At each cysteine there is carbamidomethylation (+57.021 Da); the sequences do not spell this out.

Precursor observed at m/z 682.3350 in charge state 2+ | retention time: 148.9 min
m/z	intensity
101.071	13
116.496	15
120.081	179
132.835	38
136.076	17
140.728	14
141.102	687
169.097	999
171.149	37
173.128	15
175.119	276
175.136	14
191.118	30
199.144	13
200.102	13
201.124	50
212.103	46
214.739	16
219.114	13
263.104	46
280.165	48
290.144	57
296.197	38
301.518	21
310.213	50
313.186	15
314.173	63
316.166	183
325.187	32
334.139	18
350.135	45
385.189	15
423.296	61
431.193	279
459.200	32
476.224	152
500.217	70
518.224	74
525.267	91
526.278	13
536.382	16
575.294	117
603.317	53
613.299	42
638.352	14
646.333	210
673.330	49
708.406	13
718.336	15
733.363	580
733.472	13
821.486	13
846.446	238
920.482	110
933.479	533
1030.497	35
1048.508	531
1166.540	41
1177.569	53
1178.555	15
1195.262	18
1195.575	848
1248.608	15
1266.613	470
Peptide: PAFDSLSAVWDR (0.99)
Molecular formula: C62H90N16O19 | Mass error: -1.0 ppm | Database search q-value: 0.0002 | Organism: Gallus gallus | Precursor neutral mass: 1362.655 Da | Residues whose order the peaks leave open: none
Interpreted peaks:
mz,ion
120.081,immonium F
141.102,a2
169.097,b2
173.128,internal SL-CO
175.119,y1
191.118,internal AF-CO
201.124,internal SL
219.114,internal AF
263.104,internal FD
290.144,y2
316.166,b3
334.139,internal AFD
350.135,internal FDS
431.193,b4
459.200,y3-NH3
476.224,y3
500.217,b5-H2O
518.224,b5
575.294,y4
613.299,b6-H2O
646.333,y5
673.330,parent-H2O^2
718.336,b7
733.363,y6
846.446,y7
933.479,y8
1030.497,y9-H2O
1048.508,y9
1177.569,y10-H2O
1178.555,y10-NH3
1195.575,y10
1248.608,y11-H2O
1266.613,y11

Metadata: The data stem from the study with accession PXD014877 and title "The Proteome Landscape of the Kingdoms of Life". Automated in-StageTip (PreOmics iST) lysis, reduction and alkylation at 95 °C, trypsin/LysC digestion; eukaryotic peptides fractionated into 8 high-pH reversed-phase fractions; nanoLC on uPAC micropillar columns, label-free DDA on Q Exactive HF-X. Sample conditions: organism: Gallus gallus; fraction: high-pH fraction 7. Proteolytic enzyme: trypsin. The experiment used HCD for fragmentation.